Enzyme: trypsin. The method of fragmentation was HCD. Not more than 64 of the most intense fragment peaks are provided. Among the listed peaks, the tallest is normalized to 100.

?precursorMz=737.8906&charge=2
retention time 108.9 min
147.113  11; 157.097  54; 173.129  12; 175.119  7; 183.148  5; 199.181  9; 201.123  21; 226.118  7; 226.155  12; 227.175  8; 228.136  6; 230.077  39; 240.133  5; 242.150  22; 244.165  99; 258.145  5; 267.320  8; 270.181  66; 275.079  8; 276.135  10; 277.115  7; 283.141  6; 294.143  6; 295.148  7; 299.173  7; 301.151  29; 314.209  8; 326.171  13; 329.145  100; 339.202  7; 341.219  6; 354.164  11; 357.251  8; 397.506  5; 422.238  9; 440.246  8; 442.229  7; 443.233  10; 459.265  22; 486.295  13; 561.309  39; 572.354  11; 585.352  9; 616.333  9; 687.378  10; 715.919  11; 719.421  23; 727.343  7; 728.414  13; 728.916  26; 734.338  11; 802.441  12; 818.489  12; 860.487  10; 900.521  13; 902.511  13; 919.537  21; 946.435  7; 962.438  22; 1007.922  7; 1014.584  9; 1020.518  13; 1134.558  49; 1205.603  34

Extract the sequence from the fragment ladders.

Neutral mass 1473.767 Da (precursor m/z 737.8906, 2+).

The y ladder begins at 19.018 (water plus a proton) and is read from the C-terminus:
y1 147.113: +128.095 = K
y2 244.165: +97.052 = P
y3 357.251: +113.086 = L/I
y4 486.295: +129.044 = E
y5 585.352: +99.057 = V
y7 860.487: +275.135 = a gap (could be F + Q, or K + M(+15.99), in either order)
y8 1020.518: +160.031 = C(+57.02)
y9 1134.558: +114.040 = N
y10 1205.603: +71.045 = A
The gap from the last y ion to the whole peptide (MH+) is 269.17, which corresponds to a gap (could be L/I + R, in either order)

We read the b series from the N-terminus, starting from a proton (1.007):
b? 157.097: +156.090 = a gap (could be R, or G + V, in either order)
b? 270.181: +113.084 = L/I
b? 341.219: +71.038 = A

From these steps alone: [gap 156.090]LANC(cam)[gap 275.135]VELPK. Leu and Ile weigh the same, so both are written L.

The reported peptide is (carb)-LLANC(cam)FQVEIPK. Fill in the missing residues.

156.090 Da is (carb)-L, whose residues add up to 156.090.
275.135 Da is FQ, whose residues add up to 275.127.
Whole peptide: calculated 1473.765 Da, measured 1473.767.

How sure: very strong
Peak assignments: {"y2": 244.165, "b2": 270.181, "b1": 157.097, "y9": 1134.558, "y10": 1205.603, "y4": 486.295, "y8": 1020.518, "y2-H2O": 226.155, "y1": 147.113, "y7": 860.487, "y5": 585.352, "y7-NH3++": 422.238, "y3": 357.251, "int(LAN)": 299.173, "b3": 341.219}